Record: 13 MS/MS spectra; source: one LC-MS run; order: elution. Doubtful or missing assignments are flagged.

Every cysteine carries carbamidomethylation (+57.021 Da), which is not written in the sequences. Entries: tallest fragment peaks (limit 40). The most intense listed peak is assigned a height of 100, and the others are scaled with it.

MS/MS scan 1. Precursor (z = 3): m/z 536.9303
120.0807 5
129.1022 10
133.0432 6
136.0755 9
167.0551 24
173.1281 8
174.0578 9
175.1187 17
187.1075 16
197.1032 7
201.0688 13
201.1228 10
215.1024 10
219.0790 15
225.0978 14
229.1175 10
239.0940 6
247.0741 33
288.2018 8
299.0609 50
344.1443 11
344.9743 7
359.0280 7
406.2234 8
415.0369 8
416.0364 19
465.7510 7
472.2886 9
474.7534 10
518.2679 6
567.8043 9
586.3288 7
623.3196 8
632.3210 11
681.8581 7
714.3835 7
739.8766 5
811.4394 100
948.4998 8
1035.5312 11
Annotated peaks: {"173.1281": "internal SL-CO", "175.1187": "y1", "187.1075": "internal VS", "197.1032": "internal SH-CO", "201.1228": "internal SL", "215.1024": "internal DV", "219.0790": "a2", "225.0978": "internal SH", "229.1175": "internal VE", "247.0741": "b2", "288.2018": "y2", "344.1443": "internal DVE", "406.2234": "y7++", "465.7510": "y8-H2O++", "472.2886": "y4", "474.7534": "y8++", "518.2679": "y9++", "567.8043": "y10++", "586.3288": "y5", "623.3196": "y11-H2O++", "632.3210": "y11++", "681.8581": "y12++", "714.3835": "y6", "811.4394": "y7", "948.4998": "y8", "1035.5312": "y9"}
Matches:
* MDVEVSHPQNPSLR [0.99]
Precursor error: -2.2 ppm | Protein: Integrin alpha-X (ITGAX, P20702) | Residues the ladder does not order: M1-D2, P11-S12

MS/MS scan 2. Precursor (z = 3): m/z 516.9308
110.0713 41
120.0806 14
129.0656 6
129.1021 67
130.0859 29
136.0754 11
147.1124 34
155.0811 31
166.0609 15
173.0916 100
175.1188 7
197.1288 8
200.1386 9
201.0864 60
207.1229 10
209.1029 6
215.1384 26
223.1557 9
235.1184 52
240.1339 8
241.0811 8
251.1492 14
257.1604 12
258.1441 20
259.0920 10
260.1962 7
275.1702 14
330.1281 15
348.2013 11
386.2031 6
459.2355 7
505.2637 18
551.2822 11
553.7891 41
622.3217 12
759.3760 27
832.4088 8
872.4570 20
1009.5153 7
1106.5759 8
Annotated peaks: {"110.0713": "imm H", "120.0806": "imm F", "129.1021": "y1-H2O", "130.0859": "y1-NH3", "147.1124": "y1", "173.0916": "a2", "201.0864": "b2", "207.1229": "internal PH-CO", "209.1029": "internal HA", "223.1557": "internal HI-CO", "235.1184": "internal PH", "241.0811": "internal EE-H2O", "251.1492": "internal HI", "257.1604": "y2-H2O", "258.1441": "y2-NH3", "259.0920": "internal EE", "275.1702": "y2", "330.1281": "b3", "348.2013": "internal LPH", "386.2031": "y3-H2O", "505.2637": "y8++", "551.2822": "y4", "553.7891": "y9++", "622.3217": "y5", "759.3760": "y6", "872.4570": "y7", "1009.5153": "y8", "1106.5759": "y9"}
Matches:
* AEELPHIHAFEQK [0.99]
Precursor error: -1.7 ppm | Protein: BolA-like protein 2 (BOLA2, Q9H3K6) | Residues the ladder does not order: A1-E2, F10-E11

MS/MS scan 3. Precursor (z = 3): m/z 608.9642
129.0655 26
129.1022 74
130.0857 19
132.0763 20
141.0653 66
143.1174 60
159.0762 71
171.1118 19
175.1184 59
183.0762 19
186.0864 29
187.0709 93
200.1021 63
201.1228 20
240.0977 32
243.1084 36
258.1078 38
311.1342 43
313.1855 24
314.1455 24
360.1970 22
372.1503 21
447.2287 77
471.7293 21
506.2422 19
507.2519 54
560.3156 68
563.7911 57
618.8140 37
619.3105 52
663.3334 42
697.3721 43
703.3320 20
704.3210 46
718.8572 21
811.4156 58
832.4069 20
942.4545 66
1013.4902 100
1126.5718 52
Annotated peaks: {"159.0762": "a2", "175.1184": "y1", "186.0864": "internal AN", "187.0709": "b2", "200.1021": "internal QA", "201.1228": "internal LS", "240.0977": "b3-H2O", "243.1084": "internal NQ", "258.1078": "b3", "313.1855": "internal AQL", "314.1455": "internal ANQ", "360.1970": "y3", "372.1503": "b4", "447.2287": "y4", "471.7293": "y8++", "507.2519": "y9++", "560.3156": "y5", "563.7911": "y10++", "618.8140": "y11-H2O++", "619.3105": "y11-NH3++", "663.3334": "y12++", "697.3721": "y6", "718.8572": "y13-NH3++", "811.4156": "y7", "942.4545": "y8", "1013.4902": "y9", "1126.5718": "y10"}
Matches:
* ADANQAQLAMNHLSGQR [0.99]
Precursor error: +0.6 ppm | Protein: Polypyrimidine tract-binding protein 3 (PTBP3, O95758) | Residues the ladder does not order: A1-D2, A6-Q7, G15-Q16

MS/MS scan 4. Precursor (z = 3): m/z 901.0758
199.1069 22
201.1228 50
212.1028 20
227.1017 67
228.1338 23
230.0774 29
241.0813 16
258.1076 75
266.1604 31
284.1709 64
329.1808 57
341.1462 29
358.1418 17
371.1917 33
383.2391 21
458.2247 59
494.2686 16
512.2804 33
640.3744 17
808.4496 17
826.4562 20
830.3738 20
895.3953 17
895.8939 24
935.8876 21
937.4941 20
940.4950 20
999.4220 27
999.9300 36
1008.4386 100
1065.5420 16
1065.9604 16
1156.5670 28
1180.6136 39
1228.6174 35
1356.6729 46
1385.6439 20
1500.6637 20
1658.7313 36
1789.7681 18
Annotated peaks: {"199.1069": "internal PE-CO", "201.1228": "b2", "212.1028": "internal NP", "227.1017": "internal PE", "228.1338": "internal LN", "230.0774": "internal DN", "258.1076": "internal QE", "266.1604": "y2-H2O", "284.1709": "y2", "329.1808": "b3", "341.1462": "internal NPE", "358.1418": "internal PEM", "371.1917": "internal LQE", "383.2391": "y3", "458.2247": "b4", "494.2686": "y4-H2O", "512.2804": "y4", "640.3744": "y5", "808.4496": "y6-H2O", "826.4562": "y6", "895.3953": "y15++", "895.8939": "y15++ iso1", "940.4950": "y7", "999.4220": "y17-H2O++", "999.9300": "y17-NH3++", "1008.4386": "y17++", "1156.5670": "y9", "1385.6439": "y11", "1500.6637": "y12", "1658.7313": "y14", "1789.7681": "y15"}
Matches:
* SLQELNPEMGTDNDSENWKEVHK with an M+1 precursor [0.70]
* SLQELN(deam)PEMGTDNDSENWKEVHK [0.20]
The 1 Da shift has two readings: isotope or deamidation.
Protein: L-lactate dehydrogenase B chain (LDHB, P07195)

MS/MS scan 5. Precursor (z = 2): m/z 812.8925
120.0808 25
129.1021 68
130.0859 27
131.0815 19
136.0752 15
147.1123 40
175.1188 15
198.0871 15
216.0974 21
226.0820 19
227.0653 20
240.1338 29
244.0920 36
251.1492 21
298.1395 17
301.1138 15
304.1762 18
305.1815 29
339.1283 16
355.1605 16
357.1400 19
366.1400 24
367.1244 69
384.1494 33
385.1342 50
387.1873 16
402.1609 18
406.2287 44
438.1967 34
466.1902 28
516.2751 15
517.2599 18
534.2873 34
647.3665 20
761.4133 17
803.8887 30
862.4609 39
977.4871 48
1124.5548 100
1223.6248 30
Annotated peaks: {"120.0808": "imm F", "129.1021": "y1-H2O", "130.0859": "y1-NH3", "147.1123": "y1", "216.0974": "a2", "226.0820": "b2-H2O", "227.0653": "b2-NH3", "244.0920": "b2", "301.1138": "b3", "305.1815": "y3", "384.1494": "b4-H2O", "385.1342": "b4-NH3", "402.1609": "b4", "406.2287": "y4", "516.2751": "y5-H2O", "517.2599": "y5-NH3", "534.2873": "y5", "647.3665": "y6", "761.4133": "y7", "803.8887": "prec-H2O++", "862.4609": "y8", "977.4871": "y9", "1124.5548": "y10", "1223.6248": "y11"}
Matches:
* QDGTVFDTNIQTSAK [0.99]
Precursor error: -2.2 ppm | Protein: Peptidyl-prolyl cis-trans isomerase FKBP3 (FKBP3, Q00688) | Residues the ladder does not order: Q1-D2, S13-A14

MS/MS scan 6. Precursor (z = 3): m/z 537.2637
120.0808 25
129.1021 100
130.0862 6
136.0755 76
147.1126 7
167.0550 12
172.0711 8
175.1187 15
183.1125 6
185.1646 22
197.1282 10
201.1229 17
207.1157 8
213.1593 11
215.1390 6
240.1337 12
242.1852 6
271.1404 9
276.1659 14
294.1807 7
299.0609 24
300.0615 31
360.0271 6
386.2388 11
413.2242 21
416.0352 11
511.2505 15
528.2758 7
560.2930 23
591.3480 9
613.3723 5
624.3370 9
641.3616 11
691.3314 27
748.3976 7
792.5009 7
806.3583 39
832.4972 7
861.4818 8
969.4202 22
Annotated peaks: {"120.0808": "imm F", "136.0755": "imm Y", "172.0711": "internal GN", "175.1187": "y1", "207.1157": "y3++", "240.1337": "b2-H2O", "271.1404": "internal VGN", "276.1659": "y2", "413.2242": "y3", "511.2505": "b5-NH3", "528.2758": "b5", "560.2930": "y4", "624.3370": "b6-NH3", "641.3616": "b6", "691.3314": "y5", "806.3583": "y6", "969.4202": "y7"}
Matches:
* KEVGNLYDMFHTR [0.99]
Precursor error: -1.6 ppm | Protein: Deoxynucleoside triphosphate triphosphohydrolase SAMHD1 (SAMHD1, Q9Y3Z3) | Residues the ladder does not order: K1-N5

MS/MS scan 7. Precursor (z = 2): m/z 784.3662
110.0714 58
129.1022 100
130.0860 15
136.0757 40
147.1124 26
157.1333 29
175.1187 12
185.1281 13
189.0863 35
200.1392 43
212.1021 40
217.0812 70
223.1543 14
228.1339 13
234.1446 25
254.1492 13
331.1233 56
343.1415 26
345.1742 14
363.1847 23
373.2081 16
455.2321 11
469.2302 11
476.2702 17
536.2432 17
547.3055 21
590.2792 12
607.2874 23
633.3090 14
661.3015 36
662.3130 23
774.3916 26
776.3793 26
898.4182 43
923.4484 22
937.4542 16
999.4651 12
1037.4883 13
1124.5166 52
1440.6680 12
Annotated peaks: {"129.1022": "y1-H2O", "130.0860": "y1-NH3", "147.1124": "y1", "189.0863": "a2", "217.0812": "b2", "234.1446": "y2", "331.1233": "b3", "345.1742": "y3-H2O", "363.1847": "y3", "476.2702": "y4", "547.3055": "y5", "776.3793": "y7", "923.4484": "y8", "1037.4883": "y9", "1124.5166": "y10"}
Matches:
* SENISNFNN(deam)ALESK [0.65]
* SENISNFN(deam)NALESK [0.35]
Same sequence; the site is what is uncertain.
Protein: PDZ and LIM domain protein 1 (PDLIM1, O00151)

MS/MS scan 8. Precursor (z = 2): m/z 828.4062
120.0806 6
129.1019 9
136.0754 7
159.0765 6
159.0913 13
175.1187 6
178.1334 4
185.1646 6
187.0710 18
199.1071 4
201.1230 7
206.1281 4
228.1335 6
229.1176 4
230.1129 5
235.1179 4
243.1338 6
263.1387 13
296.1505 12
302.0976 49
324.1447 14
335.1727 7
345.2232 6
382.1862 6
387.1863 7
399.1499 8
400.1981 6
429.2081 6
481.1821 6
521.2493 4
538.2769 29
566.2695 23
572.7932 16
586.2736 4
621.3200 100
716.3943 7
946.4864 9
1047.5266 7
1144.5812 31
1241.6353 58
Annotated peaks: {"159.0765": "internal EG-CO", "175.1187": "y1", "187.0710": "internal EG", "199.1071": "internal PT", "243.1338": "internal EL", "302.0976": "b2", "345.2232": "y3", "387.1863": "a3", "572.7932": "y10++", "621.3200": "y11++", "716.3943": "y6", "946.4864": "y8", "1047.5266": "y9", "1144.5812": "y10", "1241.6353": "y11"}
Matches:
* (carb)-EELPPTTELEEGLR [0.99]
Precursor error: -4.3 ppm | Protein: Ras GTPase-activating-like protein IQGAP2 (IQGAP2, Q13576) | Residues the ladder does not order: E1-E2, T7-E8, L9-E11, G12-L13

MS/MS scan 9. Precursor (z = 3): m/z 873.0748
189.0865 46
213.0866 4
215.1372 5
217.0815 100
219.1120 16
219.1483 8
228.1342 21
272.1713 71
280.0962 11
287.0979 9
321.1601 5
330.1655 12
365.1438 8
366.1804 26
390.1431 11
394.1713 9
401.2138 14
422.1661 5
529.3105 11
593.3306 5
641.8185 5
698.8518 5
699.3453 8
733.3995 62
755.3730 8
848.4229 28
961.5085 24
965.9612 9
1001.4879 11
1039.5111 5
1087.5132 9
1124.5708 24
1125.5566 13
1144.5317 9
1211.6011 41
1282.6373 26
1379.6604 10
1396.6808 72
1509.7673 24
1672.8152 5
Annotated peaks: {"189.0865": "a2", "217.0815": "b2", "228.1342": "internal IN", "272.1713": "y2", "287.0979": "internal NGD", "330.1655": "b3", "365.1438": "internal SNY", "401.2138": "y3", "422.1661": "internal GSNY", "529.3105": "y4", "641.8185": "y11++", "698.8518": "y12++", "733.3995": "y6", "848.4229": "y7", "961.5085": "y8", "965.9612": "y17++", "1001.4879": "y18++", "1087.5132": "y20++", "1124.5708": "y9", "1144.5317": "y21++", "1211.6011": "y10", "1282.6373": "y11", "1379.6604": "y12-NH3", "1396.6808": "y12", "1509.7673": "y13", "1672.8152": "y14"}
Matches:
* SEINGDAGSNYINASYIDGFKEPR [0.99]
Precursor error: -2.5 ppm | Protein: Receptor-type tyrosine-protein phosphatase C (PTPRC, P08575) | Residues the ladder does not order: S1-E2, G5-D6, G8-N10, G19-F20, P23-R24

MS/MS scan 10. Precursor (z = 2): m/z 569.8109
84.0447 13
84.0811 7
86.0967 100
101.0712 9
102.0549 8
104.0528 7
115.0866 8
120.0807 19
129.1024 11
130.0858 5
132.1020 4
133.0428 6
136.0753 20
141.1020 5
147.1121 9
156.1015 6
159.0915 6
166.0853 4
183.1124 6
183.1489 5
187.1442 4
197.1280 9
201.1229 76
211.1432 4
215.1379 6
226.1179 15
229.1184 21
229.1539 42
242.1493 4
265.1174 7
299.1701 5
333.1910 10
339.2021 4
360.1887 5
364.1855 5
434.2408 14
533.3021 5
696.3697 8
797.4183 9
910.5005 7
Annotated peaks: {"84.0811": "imm K-NH3", "86.0967": "imm L/I", "129.1024": "y1-H2O", "130.0858": "y1-NH3", "136.0753": "imm Y", "147.1121": "y1", "159.0915": "imm W", "187.1442": "internal LT-CO", "197.1280": "internal LT-H2O", "201.1229": "a2", "215.1379": "internal LT", "229.1184": "b2", "265.1174": "internal TY", "333.1910": "y2", "364.1855": "internal TYV", "434.2408": "y3", "533.3021": "y4", "696.3697": "y5", "797.4183": "y6", "910.5005": "y7"}
Matches:
* DILTYVTWK [0.99]
Precursor error: +0.2 ppm | Protein: L-lactate dehydrogenase B chain (LDHB, P07195) | Residues the ladder does not order: D1-I2

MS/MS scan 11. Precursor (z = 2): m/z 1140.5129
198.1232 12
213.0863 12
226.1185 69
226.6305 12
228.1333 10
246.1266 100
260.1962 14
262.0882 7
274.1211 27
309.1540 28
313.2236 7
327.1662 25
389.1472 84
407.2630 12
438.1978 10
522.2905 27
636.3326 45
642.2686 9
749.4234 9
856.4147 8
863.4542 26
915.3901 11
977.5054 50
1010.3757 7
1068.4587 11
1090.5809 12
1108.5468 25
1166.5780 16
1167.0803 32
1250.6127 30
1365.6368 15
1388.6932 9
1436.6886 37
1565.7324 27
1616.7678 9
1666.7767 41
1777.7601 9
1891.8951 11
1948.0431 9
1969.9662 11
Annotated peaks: {"198.1232": "internal PQ-CO", "213.0863": "internal DP", "226.1185": "internal PQ", "228.1333": "internal IN", "246.1266": "a2", "260.1962": "y2", "274.1211": "b2", "309.1540": "internal PQT-H2O", "327.1662": "internal PQT", "389.1472": "b3", "407.2630": "y3", "522.2905": "y4", "636.3326": "y5", "642.2686": "internal PQTEAD", "749.4234": "y6", "863.4542": "y7", "915.3901": "b8", "977.5054": "y8", "1090.5809": "y9", "1250.6127": "y10", "1365.6368": "y11", "1436.6886": "y12", "1565.7324": "y13", "1666.7767": "y14", "1891.8951": "y16"}
Matches:
* CLDPQTEADCINNINDFLK [0.99]
Precursor error: -3.8 ppm | Protein: Rho guanine nucleotide exchange factor 6 (ARHGEF6, Q15052) | Residues the ladder does not order: C1-L2, P4-Q5, L18-K19

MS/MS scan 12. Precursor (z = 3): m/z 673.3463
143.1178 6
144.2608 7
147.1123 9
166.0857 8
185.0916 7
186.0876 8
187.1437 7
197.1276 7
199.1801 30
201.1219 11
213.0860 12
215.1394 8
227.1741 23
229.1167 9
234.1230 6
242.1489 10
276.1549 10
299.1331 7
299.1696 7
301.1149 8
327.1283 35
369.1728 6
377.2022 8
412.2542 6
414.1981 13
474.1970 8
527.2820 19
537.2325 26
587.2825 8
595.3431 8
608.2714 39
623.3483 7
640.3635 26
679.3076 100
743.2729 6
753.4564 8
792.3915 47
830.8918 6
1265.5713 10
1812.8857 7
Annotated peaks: {"147.1123": "y1", "185.0916": "internal PD-CO", "186.0876": "internal GQ", "199.1801": "a2", "201.1219": "internal LD-CO", "213.0860": "internal PD", "227.1741": "b2", "229.1167": "internal LD", "242.1489": "internal QL", "276.1549": "y2", "299.1696": "internal GQL", "301.1149": "internal DGQ", "327.1283": "internal PDN", "377.2022": "y3", "412.2542": "internal GQLL", "414.1981": "internal LDGQ", "474.1970": "internal PDNF", "527.2820": "b5", "537.2325": "y4", "587.2825": "internal PDNFI", "608.2714": "y5", "640.3635": "b6", "679.3076": "y6", "753.4564": "b7", "792.3915": "y7", "1265.5713": "y11"}
Matches:
* LLDGQLLPDNFIAACTEK [0.99]
Precursor error: -1.0 ppm | Protein: S-formylglutathione hydrolase (ESD, P10768) | Residues the ladder does not order: D3-Q5, P8-F11

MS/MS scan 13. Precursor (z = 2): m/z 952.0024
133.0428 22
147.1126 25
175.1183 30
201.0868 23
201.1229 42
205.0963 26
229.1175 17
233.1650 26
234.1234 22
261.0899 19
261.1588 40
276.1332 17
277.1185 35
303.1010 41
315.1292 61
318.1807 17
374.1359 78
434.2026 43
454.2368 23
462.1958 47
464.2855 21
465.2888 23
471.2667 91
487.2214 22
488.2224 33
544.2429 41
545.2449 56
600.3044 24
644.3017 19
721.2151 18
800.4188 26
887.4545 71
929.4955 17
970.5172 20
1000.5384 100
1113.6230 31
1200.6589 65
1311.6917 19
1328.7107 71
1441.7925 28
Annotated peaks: {"175.1183": "y1", "201.0868": "b2", "201.1229": "internal SI", "229.1175": "internal VE", "233.1650": "internal FI-CO", "261.1588": "internal FI", "315.1292": "b3", "434.2026": "a4", "454.2368": "y4-NH3", "462.1958": "b4", "471.2667": "y4", "600.3044": "y5", "800.4188": "y7", "887.4545": "y8", "1000.5384": "y9", "1113.6230": "y10", "1200.6589": "y11", "1311.6917": "y12-NH3", "1328.7107": "y12", "1441.7925": "y13"}
Matches:
* AENFIQSIISTVEPAQR [0.90]
Precursor error: +2.9 ppm | Protein: Phosphoglucomutase-1 (PGM1, P36871) | Residues the ladder does not order: A1-E2, T11-V12, P14-Q16

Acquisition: The analysed material came from Homo sapiens. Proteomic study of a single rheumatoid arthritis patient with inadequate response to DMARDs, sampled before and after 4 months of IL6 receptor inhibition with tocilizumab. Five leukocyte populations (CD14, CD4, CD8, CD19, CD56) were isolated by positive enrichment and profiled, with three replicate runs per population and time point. Sample conditions: clinical group: rheumatoid arthritis; material: CD14+ monocytes; treatment: tocilizumab; time: 4 months; method: LC-MS/MS Q Exactive. MS/MS fragmentation: HCD.